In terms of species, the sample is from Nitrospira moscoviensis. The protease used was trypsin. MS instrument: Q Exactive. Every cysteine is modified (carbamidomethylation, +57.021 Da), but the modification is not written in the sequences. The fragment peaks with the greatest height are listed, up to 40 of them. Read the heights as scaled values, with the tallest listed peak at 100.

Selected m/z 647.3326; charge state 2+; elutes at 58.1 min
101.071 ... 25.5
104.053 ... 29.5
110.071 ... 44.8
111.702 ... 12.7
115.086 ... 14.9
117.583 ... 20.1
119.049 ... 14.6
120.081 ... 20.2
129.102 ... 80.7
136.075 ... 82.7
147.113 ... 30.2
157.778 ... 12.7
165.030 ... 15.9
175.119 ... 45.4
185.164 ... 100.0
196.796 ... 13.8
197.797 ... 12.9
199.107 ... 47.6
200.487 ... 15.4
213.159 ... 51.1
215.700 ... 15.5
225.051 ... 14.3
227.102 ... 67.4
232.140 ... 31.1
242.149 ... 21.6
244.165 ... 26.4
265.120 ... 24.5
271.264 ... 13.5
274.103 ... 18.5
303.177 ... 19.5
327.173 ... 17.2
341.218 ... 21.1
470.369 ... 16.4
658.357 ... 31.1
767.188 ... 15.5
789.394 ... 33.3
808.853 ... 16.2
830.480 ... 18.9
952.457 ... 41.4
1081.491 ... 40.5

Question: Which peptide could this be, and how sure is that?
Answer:
- VLEYMNQLAGR (99%)

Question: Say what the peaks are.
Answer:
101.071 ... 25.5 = immonium Q
104.053 ... 29.5 = immonium M
110.071 ... 44.8 = none
111.702 ... 12.7 = none
115.086 ... 14.9 = none
117.583 ... 20.1 = none
119.049 ... 14.6 = none
120.081 ... 20.2 = none
129.102 ... 80.7 = none
136.075 ... 82.7 = immonium Y
147.113 ... 30.2 = none
157.778 ... 12.7 = none
165.030 ... 15.9 = none
175.119 ... 45.4 = y1
185.164 ... 100.0 = a2
196.796 ... 13.8 = none
197.797 ... 12.9 = none
199.107 ... 47.6 = none
200.487 ... 15.4 = none
213.159 ... 51.1 = b2
215.700 ... 15.5 = none
225.051 ... 14.3 = none
227.102 ... 67.4 = none
232.140 ... 31.1 = y2
242.149 ... 21.6 = int(QL)
244.165 ... 26.4 = none
265.120 ... 24.5 = none
271.264 ... 13.5 = none
274.103 ... 18.5 = none
303.177 ... 19.5 = y3
327.173 ... 17.2 = none
341.218 ... 21.1 = none
470.369 ... 16.4 = none
658.357 ... 31.1 = y6
767.188 ... 15.5 = none
789.394 ... 33.3 = y7
808.853 ... 16.2 = none
830.480 ... 18.9 = none
952.457 ... 41.4 = y8
1081.491 ... 40.5 = y9

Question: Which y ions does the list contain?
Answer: y1, y2, y3, y6, y7, y8 and y9.